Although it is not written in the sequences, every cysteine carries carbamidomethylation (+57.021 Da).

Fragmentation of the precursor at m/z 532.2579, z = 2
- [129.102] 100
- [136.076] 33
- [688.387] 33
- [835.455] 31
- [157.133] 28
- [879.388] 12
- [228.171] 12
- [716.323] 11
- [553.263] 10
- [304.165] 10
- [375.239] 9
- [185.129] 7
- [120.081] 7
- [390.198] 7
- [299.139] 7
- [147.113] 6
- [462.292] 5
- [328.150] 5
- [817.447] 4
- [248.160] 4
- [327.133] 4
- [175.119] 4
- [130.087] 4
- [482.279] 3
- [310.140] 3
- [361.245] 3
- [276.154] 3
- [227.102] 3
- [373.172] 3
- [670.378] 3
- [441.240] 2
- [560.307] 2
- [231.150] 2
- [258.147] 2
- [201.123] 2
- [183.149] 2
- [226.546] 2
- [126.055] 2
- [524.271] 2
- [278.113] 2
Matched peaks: 147.113 y1 | 276.154 y2 | 390.198 y3 | 553.263 y4 | 716.323 y5 | 879.388 y6 | 185.129 b2 | 129.102 y1-H2O | 130.087 y1-NH3 | 258.147 y2-H2O | 373.172 y3-NH3 | 157.133 a2 | 136.076 imm(Y)
Putative peptide: ALYYYNEK
Confidence: confident
PTMs: none
Molecular formula: C51H70N10O15
Calculated monoisotopic mass: 1062.5022 Da
Matched intensity: 57%
Protein: Glycogen synthase (glgA, H9UAQ9)

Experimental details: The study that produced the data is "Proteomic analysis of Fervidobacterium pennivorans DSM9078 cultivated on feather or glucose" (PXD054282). The analysed material came from Fervidobacterium pennivorans DSM 9078. Conditions of this sample: strain: DSM 9078; genome: CP003260. Protein cleavage by trypsin. The spectra were recorded on Orbitrap Exploris 480.